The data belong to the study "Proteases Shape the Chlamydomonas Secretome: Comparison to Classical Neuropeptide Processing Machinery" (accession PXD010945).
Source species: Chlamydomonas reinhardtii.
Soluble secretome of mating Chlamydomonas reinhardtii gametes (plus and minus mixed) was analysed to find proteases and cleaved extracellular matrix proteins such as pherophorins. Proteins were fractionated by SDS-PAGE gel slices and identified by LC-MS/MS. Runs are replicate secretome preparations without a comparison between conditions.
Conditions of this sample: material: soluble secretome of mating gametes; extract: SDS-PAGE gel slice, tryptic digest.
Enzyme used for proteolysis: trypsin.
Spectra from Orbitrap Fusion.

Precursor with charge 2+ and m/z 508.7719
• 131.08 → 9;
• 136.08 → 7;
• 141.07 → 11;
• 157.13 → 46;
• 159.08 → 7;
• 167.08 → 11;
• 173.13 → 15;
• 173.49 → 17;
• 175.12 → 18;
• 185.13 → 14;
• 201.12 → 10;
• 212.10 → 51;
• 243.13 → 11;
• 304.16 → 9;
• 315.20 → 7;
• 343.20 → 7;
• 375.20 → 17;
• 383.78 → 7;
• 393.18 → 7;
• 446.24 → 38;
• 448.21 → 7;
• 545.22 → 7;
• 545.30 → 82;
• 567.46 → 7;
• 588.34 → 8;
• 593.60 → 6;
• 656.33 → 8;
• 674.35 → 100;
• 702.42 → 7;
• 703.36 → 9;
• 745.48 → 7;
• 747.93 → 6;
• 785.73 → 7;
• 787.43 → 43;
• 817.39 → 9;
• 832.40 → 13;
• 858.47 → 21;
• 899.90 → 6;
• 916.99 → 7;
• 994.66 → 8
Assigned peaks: 175.12 y(1) +R; 304.16 y(2) +E; 375.20 y(3) +A; 446.24 y(4) +A; 545.30 y(5) +V; 674.35 y(6) +E; 787.43 y(7) +L; 858.47 y(8) +A; 159.08 b(2) +GT; 343.20 b(4) +AL; 656.33 y(6)-H2O; 141.07 b(2)-H2O; 212.10 b(3)-H2O; 131.08 a(2); 315.20 a(4); 157.13 int. AL-CO; 185.13 int. AL; 243.13 int. LE
Putative peptide: GTALEVAAER
Probability correct: 99%
Alternative assignments: none in contention
PTMs: none | Error: -0.6 ppm | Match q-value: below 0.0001 | Neutral mass: 1015.529 Da